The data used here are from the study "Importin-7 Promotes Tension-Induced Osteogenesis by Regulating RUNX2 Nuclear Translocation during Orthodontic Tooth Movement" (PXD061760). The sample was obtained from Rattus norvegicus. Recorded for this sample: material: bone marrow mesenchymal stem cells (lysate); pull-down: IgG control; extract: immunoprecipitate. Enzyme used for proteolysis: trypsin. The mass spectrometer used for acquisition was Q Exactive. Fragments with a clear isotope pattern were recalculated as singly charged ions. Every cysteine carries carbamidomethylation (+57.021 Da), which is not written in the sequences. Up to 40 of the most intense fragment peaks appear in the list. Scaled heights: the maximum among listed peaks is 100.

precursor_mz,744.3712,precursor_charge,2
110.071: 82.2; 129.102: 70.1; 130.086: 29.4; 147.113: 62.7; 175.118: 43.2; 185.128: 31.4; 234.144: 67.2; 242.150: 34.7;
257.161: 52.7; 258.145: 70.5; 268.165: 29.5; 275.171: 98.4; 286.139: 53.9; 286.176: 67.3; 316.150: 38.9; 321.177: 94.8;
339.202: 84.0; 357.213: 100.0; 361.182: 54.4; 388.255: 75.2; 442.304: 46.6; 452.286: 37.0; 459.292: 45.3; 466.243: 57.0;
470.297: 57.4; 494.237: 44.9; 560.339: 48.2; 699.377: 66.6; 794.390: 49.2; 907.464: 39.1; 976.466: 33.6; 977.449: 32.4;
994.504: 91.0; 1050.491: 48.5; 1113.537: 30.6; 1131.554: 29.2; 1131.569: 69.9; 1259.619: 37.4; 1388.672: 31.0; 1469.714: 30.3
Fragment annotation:
110.071	immonium H
129.102	y1-H2O
130.086	y1-NH3
147.113	y1
234.144	y2
258.145	a3
286.139	b3
321.177	y3
466.243	a5
494.237	b5
794.390	y8
907.464	y9
994.504	y10
1050.491	b11-H2O
1131.569	y11
1259.619	y13
1388.672	y14
Proposed sequence: VEGAHSLSEASVSSK
Conf.: 0.99
Modified residues: none
Elemental formula: C61H102N18O25
Error: +1.0 ppm
Matched intensity: 46%
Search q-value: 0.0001
Species: Rattus norvegicus
Measured neutral mass: 1486.728 Da
Order not fixed by the main ion series: S8-V12